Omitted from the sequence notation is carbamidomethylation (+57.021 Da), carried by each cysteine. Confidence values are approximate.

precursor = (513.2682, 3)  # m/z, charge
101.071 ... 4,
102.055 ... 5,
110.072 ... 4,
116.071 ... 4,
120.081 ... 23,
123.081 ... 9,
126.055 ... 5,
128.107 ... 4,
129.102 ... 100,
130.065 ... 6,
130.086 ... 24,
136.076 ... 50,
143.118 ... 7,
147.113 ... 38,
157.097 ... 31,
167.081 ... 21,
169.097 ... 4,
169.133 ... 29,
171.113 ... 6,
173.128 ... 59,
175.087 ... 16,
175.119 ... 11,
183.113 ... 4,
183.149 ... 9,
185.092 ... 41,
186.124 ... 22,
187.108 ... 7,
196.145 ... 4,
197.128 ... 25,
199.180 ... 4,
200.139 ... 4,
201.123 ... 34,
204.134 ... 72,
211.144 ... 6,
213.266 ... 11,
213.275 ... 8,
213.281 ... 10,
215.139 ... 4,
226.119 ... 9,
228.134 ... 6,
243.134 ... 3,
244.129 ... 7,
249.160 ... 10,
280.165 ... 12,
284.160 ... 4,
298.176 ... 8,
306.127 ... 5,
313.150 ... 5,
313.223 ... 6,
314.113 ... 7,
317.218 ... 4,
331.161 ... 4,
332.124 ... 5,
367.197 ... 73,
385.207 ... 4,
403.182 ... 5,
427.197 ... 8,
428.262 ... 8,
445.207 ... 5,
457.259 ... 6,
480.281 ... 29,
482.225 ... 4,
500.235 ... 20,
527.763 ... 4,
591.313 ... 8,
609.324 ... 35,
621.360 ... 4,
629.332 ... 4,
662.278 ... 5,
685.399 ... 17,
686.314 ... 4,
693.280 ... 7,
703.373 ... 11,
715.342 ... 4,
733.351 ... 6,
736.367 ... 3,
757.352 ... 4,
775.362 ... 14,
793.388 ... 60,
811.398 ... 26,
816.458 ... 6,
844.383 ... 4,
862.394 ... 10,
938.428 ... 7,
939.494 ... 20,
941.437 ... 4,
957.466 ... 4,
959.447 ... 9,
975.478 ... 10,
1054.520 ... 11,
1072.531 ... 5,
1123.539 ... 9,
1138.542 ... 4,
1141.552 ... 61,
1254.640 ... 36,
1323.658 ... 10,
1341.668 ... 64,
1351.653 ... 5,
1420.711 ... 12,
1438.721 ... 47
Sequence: VPSLSDKW(ox)EIYGK
Confidence: 90%
Mods: oxidation on W8 | Elemental formula: C71H108N16O22 | Calculated monoisotopic mass: 1536.7824 Da | Precursor error: +0.2 ppm | Cleavages seen: 12 of 12 | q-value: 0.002 | Neutral mass: 1536.783 Da | Order not fixed by the main ion series: none
Marked peaks:
129.102 y1-H2O
367.197 y3
204.134 y2
1341.668 y11
1141.552 y9
793.388 y6-H2O
173.128 int. SL-CO
136.076 immonium Y
1438.721 y12
185.092 int. PS
147.113 y1
1254.640 y10
609.324 y5
201.123 int. SL
157.097 int. PS-CO
169.133 a2
480.281 y4
811.398 y6
197.128 b2
130.086 y1-NH3
186.124 y2-H2O
167.081 int. PS-H2O
500.235 int. PSLSD
939.494 y7
1420.711 y12-H2O
280.165 int. PSL-H2O
1054.520 y8
1323.658 y11-H2O
1123.539 y9-H2O
591.313 y5-H2O
298.176 int. PSL
427.197 int. W(ox)EI-H2O
244.129 int. DK
187.108 y2-NH3
314.113 int. W(ox)E-H2O
102.055 immonium E
332.124 int. W(ox)E
313.150 int. SDK-H2O
445.207 int. W(ox)EI
403.182 int. SLSD
331.161 int. SDK
183.113 int. SL-H2O
527.763 y8++
385.207 int. PSLS
215.139 int. EI-CO
284.160 b3
243.134 int. EI

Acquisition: The sample originates from Nicotiana benthamiana. The digesting enzyme was trypsin. The software merged each recognised isotope cluster into one peak at charge 1.